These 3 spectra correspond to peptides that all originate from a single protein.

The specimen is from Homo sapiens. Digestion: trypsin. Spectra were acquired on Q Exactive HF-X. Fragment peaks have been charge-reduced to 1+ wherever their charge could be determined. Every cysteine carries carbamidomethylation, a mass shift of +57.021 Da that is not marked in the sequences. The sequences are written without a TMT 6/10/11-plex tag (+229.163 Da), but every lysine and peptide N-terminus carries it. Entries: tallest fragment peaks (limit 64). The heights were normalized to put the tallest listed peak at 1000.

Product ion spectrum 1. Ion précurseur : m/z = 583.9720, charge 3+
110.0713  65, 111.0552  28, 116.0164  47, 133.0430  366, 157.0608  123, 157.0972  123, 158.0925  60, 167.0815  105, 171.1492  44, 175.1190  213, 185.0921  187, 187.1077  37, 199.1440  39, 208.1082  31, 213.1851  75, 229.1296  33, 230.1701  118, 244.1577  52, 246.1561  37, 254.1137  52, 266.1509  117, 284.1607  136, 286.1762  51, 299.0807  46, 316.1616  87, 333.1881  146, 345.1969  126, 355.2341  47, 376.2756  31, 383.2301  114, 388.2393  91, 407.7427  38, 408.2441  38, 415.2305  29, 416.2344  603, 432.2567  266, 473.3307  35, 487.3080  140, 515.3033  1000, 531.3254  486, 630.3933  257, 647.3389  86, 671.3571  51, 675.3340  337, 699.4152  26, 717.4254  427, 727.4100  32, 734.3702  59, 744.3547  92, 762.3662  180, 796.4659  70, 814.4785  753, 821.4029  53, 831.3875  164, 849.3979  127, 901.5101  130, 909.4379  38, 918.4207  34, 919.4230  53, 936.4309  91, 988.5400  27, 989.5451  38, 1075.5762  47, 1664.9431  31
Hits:
1. DAVCSSSPSVVVSAR (0.99)
Ions assigned:
y1+ +R 175.1190
y2+ +A 246.1561
y3+ +S 333.1881
y4+ +V 432.2567
y5+ +V 531.3254
y6+ +V 630.3933
y7+ +S 717.4254
y8+ +P 814.4785
y8++ 407.7427
y9+ +S 901.5101
y10+ +S 988.5400
y11+ +S 1075.5762
b1+ +D 345.1969
b2+ +A 416.2344
b3+ +V 515.3033
b4+ +C 675.3340
b5+ +S 762.3662
b6+ +S 849.3979
b7+ +S 936.4309
y1-NH3+ 158.0925
y2-NH3+ 229.1296
y3-NH3+ 316.1616
y4-NH3+ 415.2305
y7-H2O+ 699.4152
y8-H2O+ 796.4659
b5-H2O+ 744.3547
b6-H2O+ 831.3875
b7-H2O+ 918.4207
a2+ 388.2393
a3+ 487.3080
a4+ 647.3389
a5+ 734.3702
a6+ 821.4029
int(SP-CO) 157.0972
int(SP-H2O) 167.0815
int(VV-CO) 171.1492
int(SP) 185.0921
int(SV) 187.1077
int(VV) 199.1440
int(PSV-H2O) 266.1509
int(PSV) 284.1607
int(SVV) 286.1762
int(PSVV) 383.2301
immonium C(cam) 133.0430
tag ion 230.1701
y8++ 13C 408.2441

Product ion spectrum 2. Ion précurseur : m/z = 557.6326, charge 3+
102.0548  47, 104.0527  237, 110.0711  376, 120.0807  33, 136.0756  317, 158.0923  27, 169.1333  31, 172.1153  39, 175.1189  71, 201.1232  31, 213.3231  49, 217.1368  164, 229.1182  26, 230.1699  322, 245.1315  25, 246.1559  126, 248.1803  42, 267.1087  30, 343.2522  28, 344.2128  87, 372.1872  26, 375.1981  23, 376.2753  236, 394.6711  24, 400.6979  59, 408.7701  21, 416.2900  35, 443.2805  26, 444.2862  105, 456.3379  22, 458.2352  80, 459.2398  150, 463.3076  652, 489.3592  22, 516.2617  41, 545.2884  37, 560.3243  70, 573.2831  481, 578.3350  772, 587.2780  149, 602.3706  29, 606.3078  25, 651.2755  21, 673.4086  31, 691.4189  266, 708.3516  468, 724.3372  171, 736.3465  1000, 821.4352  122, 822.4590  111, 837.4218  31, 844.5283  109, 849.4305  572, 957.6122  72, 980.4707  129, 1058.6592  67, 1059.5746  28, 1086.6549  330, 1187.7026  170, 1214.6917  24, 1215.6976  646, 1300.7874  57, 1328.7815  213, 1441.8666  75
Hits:
1. NDGGYLMIDSK (0.99)
Ions assigned:
y1+ +K 376.2753
y2+ +S 463.3076
y3+ +D 578.3350
y4+ +I 691.4189
y5+ +M 822.4590
b1+ +N 344.2128
b2+ +D 459.2398
b3+ +G 516.2617
b4+ +G 573.2831
b5+ +Y 736.3465
b6+ +L 849.4305
b7+ +M 980.4707
y3-H2O+ 560.3243
y4-H2O+ 673.4086
a4+ 545.2884
a5+ 708.3516
a6+ 821.4352
int(ID-CO) 201.1232
int(LM-CO) 217.1368
int(ID) 229.1182
int(LM) 245.1315
immonium M 104.0527
immonium Y 136.0756
tag ion 230.1699

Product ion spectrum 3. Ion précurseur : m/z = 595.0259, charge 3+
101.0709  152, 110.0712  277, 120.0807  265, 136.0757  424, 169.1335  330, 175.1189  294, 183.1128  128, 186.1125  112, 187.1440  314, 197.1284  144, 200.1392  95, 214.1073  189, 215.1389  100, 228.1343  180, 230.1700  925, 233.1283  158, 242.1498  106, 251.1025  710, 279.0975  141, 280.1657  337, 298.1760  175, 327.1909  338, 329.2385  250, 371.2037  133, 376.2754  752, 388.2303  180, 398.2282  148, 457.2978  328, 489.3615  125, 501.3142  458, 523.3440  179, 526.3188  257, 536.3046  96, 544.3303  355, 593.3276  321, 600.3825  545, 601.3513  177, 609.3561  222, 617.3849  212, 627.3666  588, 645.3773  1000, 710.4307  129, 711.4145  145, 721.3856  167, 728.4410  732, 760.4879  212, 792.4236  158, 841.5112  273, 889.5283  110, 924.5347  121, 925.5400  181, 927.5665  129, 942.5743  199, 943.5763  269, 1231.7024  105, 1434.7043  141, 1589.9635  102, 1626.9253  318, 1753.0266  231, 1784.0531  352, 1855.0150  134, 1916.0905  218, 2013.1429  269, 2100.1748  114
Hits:
1. VQSTPVTIQVINVR (0.99)
Ions assigned:
y1+ +R 175.1189
y3+ +NV 388.2303
y4+ +I 501.3142
y5+ +V 600.3825
y6+ +Q 728.4410
y8+ +TI 942.5743
b1+ +V 329.2385
b2+ +Q 457.2978
b3+ +S 544.3303
b4+ +T 645.3773
y3-NH3+ 371.2037
y6-NH3+ 711.4145
y8-NH3+ 925.5400
b3-H2O+ 526.3188
b4-H2O+ 627.3666
b7-H2O+ 924.5347
a4+ 617.3849
int(TPV-H2O) 280.1657
int(TPV) 298.1760
immonium Q 101.0709
tag ion 230.1700

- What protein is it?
  Desmoglein-3 (DSG3, P32926).

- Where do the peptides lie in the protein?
  VQSTPVTIQVINVR (365-378), NDGGYLMIDSK (430-440), DAVCSSSPSVVVSAR (500-514).

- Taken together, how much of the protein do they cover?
  Sequence coverage is 4% (40 of 999 residues).